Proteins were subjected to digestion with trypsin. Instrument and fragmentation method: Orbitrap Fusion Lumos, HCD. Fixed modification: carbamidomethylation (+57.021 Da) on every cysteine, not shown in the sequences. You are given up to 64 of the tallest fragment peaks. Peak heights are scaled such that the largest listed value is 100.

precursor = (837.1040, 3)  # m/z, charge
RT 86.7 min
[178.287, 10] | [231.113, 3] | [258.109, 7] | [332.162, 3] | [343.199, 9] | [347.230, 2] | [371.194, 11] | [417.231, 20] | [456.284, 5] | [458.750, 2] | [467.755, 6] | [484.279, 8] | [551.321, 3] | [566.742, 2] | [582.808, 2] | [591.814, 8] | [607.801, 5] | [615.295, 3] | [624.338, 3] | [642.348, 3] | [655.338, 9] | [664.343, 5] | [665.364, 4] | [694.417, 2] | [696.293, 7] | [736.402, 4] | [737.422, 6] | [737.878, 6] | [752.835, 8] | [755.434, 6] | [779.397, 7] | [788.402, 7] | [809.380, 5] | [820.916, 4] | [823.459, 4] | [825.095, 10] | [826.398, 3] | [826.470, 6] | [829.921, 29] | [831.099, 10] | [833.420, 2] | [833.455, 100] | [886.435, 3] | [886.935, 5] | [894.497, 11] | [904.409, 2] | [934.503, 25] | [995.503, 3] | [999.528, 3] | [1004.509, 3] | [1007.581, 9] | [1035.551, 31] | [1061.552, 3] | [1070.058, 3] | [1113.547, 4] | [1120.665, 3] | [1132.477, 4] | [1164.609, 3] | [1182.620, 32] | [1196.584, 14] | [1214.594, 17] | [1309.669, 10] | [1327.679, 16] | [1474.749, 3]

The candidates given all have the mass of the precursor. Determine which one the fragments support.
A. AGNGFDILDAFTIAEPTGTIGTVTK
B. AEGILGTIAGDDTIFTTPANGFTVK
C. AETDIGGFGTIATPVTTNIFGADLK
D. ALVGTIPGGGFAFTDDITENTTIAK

B: AEGILGTIAGDDTIFTTPANGFTVK. Matches among the b and y ions: 2 for A, 22 for B, 0 for C and 2 for D.

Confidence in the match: 99%
Peak annotations:
ion	m/z
y3	347.230
y5	551.321
y6	665.364
y7	736.402
y8	833.455
y8²⁺	417.231
y9	934.503
y9²⁺	467.755
y10	1035.551
y11	1182.620
y11²⁺	591.814
y21²⁺	1070.058
b3	258.109
b4	371.194
b5	484.279
b7	642.348
b8	755.434
b9	826.470
b12	1113.547
b13	1214.594
b14	1327.679
b15	1474.749
y9-H2O²⁺	458.750
y11-H2O	1164.609
y11-H2O²⁺	582.808
y16-H2O²⁺	833.420
y20-H2O²⁺	1004.509
y21-NH3²⁺	1061.552
b7-H2O	624.338
b8-H2O	737.422
b13-H2O	1196.584
b14-H2O	1309.669
a4	343.199
a5	456.284
precursor-H2O³⁺	831.099
Another precursor seems to contribute: M(ox)VHNGIEYGDMQLIAEAYSLLK, 3+, precursor 837.75. Ions: y6 694.417, y7 823.459, y8 894.497, y9 1007.581, y10 1120.665, b10 1132.477